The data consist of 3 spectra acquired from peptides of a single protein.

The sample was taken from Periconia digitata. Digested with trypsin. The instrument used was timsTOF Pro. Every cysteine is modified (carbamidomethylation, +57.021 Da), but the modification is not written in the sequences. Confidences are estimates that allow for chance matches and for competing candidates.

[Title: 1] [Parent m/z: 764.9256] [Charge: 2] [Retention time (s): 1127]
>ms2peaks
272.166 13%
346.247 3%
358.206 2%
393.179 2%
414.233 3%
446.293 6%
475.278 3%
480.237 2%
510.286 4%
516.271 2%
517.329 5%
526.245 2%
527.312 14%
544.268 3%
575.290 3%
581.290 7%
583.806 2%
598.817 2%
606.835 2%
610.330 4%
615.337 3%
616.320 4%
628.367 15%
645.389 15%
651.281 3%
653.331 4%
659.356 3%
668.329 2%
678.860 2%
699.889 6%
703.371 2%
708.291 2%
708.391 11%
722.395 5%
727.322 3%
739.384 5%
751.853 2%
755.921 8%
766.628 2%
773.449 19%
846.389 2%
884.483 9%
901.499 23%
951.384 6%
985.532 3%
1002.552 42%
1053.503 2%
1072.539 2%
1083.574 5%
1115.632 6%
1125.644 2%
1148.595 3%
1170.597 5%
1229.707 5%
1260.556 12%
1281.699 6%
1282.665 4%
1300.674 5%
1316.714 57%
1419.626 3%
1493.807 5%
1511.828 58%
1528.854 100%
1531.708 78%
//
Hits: {"IVSNLTQQQATVVK": "99%"}
Annotation:
446.293 → y4
517.329 → y5
645.389 → y6
773.449 → y7
901.499 → y8
1002.552 → y9
1115.632 → y10
615.337 → y11^2
1316.714 → y12
708.391 → y13^2
414.233 → b4
527.312 → b5
628.367 → b6
884.483 → b8
1083.574 → b10
985.532 → y9-17
606.835 → y11-17^2
699.889 → y13-17^2
510.286 → b5-17
739.384 → b7-17
755.921 → p-18^2
1528.854 → p

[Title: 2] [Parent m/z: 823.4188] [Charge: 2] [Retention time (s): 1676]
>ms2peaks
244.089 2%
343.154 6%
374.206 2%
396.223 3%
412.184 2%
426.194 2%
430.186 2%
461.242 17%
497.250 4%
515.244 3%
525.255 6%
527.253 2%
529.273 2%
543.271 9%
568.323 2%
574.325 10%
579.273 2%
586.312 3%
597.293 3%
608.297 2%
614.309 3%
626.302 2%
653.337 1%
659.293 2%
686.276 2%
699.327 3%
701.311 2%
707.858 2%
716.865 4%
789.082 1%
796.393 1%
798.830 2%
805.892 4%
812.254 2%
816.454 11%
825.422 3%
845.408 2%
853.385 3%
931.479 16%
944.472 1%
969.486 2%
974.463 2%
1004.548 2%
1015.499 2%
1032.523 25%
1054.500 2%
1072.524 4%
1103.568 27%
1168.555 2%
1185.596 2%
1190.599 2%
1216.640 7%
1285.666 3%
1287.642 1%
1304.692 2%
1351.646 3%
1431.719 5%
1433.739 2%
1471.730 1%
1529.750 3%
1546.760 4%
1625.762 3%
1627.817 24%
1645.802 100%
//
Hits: {"VNESLATDEIISQAR": "99%"}
Annotation:
374.206 → y3
461.242 → y4
574.325 → y5
816.454 → y7
931.479 → y8
1032.523 → y9
1103.568 → y10
1216.640 → y11
716.865 → y13^2
1546.760 → y14
343.154 → b3
430.186 → b4
543.271 → b5
614.309 → b6
1072.524 → b10
1185.596 → b11
1471.730 → b14
1015.499 → y9-17
1285.666 → y12-18
707.858 → y13-18^2
1529.750 → y14-17
412.184 → b4-18
525.255 → b5-18
597.293 → b6-17
1054.500 → b10-18
1168.555 → b11-17
586.312 → a6
244.089 → int(NE)

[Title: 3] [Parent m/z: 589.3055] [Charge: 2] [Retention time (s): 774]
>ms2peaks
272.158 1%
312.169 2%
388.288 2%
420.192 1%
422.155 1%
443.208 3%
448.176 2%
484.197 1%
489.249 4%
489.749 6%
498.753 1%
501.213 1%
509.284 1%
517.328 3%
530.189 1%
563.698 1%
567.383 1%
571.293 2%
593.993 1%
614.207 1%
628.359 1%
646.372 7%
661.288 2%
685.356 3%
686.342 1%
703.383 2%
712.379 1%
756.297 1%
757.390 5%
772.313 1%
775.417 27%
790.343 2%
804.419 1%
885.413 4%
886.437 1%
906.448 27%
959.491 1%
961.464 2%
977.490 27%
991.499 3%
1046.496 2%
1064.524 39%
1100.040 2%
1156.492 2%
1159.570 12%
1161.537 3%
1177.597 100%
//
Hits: {"LSAMEEELKK": "99%"}
Annotation:
388.288 → y3
517.328 → y4
646.372 → y5
775.417 → y6
906.448 → y7
977.490 → y8
489.249 → y8^2
1064.524 → y9
272.158 → b3
661.288 → b6
628.359 → y5-18
959.491 → y8-18
1046.496 → y9-18
772.313 → b7-18
1177.597 → p
501.213 → int(EEEL)

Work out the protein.
Myosin-2 (PDIGIT_LOCUS6387, A0A9W4XIM7).